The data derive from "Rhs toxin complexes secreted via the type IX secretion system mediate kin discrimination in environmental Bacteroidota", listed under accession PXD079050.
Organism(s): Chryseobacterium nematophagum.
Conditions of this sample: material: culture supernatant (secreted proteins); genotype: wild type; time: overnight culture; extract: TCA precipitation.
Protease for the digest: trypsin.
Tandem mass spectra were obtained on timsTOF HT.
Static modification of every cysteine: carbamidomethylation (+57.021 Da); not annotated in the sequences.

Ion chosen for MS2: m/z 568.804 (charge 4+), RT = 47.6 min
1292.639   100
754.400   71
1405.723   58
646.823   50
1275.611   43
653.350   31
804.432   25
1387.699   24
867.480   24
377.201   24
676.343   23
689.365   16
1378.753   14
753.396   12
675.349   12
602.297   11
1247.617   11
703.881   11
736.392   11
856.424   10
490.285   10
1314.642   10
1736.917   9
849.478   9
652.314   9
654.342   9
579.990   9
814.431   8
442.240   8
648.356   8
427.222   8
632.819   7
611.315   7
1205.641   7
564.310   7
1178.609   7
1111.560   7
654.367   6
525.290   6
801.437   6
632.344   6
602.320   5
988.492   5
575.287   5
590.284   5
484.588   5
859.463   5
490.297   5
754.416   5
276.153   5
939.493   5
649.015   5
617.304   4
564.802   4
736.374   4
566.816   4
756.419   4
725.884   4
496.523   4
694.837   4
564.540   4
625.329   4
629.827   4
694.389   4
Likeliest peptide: GVDRFTKPYGGNILTYLTEK [confident, 99%]
Molecular formula: C104H162N26O31
Calculated mass: 2271.1899 Da
Bonds covered: 11 of 19
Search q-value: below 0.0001
Labelled peaks:
y2 276.153
y3 377.201
y4 490.285
y5 653.350
y6 754.400
y7 867.480
b5 575.287
b6 676.343
b7 804.432
b11 1178.609
b12 1292.639
b12(2+) 646.823
b13 1405.723
y6-H2O 736.392
y7-H2O 849.478
y13-H2O(2+) 725.884
b8-H2O(2+) 442.240
b12-NH3 1275.611
b13-H2O 1387.699
b15-H2O(2+) 801.437
b17-H2O(2+) 939.493
prec-H2O(4+) 564.310
prec-NH3(4+) 564.540
int(PYGGNI) 602.297